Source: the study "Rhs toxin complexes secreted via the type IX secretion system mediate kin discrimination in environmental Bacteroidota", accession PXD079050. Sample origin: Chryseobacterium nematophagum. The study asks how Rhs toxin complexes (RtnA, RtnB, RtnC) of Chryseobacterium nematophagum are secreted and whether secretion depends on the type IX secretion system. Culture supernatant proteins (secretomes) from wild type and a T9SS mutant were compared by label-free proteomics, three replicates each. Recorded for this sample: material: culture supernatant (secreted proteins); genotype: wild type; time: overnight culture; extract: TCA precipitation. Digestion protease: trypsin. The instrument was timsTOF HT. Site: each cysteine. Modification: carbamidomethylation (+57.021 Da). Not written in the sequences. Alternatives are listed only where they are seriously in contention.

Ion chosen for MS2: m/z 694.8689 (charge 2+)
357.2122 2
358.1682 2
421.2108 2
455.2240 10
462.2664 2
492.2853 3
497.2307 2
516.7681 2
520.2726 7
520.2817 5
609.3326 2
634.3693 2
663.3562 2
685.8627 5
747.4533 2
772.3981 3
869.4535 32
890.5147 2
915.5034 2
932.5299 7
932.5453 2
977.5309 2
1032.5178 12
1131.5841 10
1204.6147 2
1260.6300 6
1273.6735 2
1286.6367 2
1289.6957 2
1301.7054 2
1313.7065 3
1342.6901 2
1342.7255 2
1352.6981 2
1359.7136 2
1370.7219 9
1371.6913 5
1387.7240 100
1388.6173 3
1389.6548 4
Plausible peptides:
1) KEVYPYFSLSR - 99%
Modifications: none
Error: +6.9 ppm
Intensity explained: 36%
Bond coverage: 7 of 10
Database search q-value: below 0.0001
Taxon: Chryseobacterium nematophagum
Observed mass: 1387.723 Da
Order not fixed by the main ion series: S8-R11
Annotated peaks:
* 462.2664 = y(4)
* 609.3326 = y(5)
* 772.3981 = y(6)
* 869.4535 = y(7)
* 1032.5178 = y(8)
* 516.7681 = y(8)^2
* 1131.5841 = y(9)
* 1260.6300 = y(10)
* 357.2122 = b(3)
* 520.2726 = b(4)
* 455.2240 = b(7)-H2O^2
* 492.2853 = a(4)
* 685.8627 = precursor-H2O^2